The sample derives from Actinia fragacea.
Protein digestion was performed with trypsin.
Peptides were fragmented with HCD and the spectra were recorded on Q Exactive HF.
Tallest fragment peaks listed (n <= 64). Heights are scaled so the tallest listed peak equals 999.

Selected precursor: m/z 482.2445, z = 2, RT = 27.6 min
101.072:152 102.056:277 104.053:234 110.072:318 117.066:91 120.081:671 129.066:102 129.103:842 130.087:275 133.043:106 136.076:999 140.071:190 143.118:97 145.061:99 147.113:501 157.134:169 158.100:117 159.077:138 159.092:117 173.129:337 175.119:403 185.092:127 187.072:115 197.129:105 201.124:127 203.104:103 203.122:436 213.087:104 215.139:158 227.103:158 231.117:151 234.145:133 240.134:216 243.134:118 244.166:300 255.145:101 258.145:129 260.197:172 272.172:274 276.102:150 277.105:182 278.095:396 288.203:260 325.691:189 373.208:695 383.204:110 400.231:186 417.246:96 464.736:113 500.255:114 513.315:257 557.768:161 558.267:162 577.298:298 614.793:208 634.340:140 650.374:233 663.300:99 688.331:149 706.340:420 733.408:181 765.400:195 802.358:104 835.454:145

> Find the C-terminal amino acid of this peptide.
That is lysine (K).

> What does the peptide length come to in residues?
9 residues in total.

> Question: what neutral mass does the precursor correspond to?
That works out to 962.474 Da: (m/z − 1.00728) × 2.

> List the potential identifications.
GSIEGFPEK (prob. 0.99)

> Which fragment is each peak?
129.103: y1-H2O | 373.208: y3 | 120.081: imm(F) | 147.113: y1 | 706.340: y6 | 577.298: y5 | 102.056: imm(E) | 130.087: y1-NH3 | 240.134: b3-H2O | 688.331: b7 | 258.145: b3 | 145.061: b2 | 117.066: a2

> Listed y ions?
y1, y3, y5 and y6.

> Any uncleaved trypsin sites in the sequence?
There are none.